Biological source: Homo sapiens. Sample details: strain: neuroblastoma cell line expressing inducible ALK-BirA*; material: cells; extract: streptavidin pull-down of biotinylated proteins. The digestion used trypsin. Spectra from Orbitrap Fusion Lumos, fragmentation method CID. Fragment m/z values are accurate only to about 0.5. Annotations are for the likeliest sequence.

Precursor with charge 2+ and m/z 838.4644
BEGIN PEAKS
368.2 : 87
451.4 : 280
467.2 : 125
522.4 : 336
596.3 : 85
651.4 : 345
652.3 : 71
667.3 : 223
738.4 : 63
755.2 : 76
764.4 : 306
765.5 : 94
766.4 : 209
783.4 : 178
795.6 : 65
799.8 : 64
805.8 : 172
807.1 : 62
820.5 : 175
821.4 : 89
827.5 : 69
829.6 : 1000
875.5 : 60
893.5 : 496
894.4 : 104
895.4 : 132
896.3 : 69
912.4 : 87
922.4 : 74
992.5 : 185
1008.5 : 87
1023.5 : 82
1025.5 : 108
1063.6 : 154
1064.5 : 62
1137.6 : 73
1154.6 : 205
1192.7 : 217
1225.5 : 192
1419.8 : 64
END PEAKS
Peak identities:
451.4  y1
522.4  y2
651.4  y3
764.4  y4
893.5  y5
992.5  y6
1063.6  y7
1192.7  y8
1419.8  y10
783.4  b7
912.4  b8
1025.5  b9
1154.6  b10
1225.5  b11
875.5  y5-H2O
368.2  b3-NH3
467.2  b4-NH3
596.3  b5-NH3
667.3  b6-NH3
766.4  b7-NH3
895.4  b8-NH3
1008.5  b9-NH3
1137.6  b10-NH3
829.6  prec-H2O²⁺
652.3  y3+i
765.5  y4+i
896.3  b8-NH3+i
1064.5  y7+i
Putative peptide: QQQVEAVELEAK[TMTpro], 99%
Modifications: a TMTpro tag on K12; Chemical formula: C66[13C]7H123N17[15N]2O25; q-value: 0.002; From protein: Kinectin (KTN1, Q86UP2); Residues: 1062-1073; Species: Homo sapiens; Neutral mass: 1674.914 Da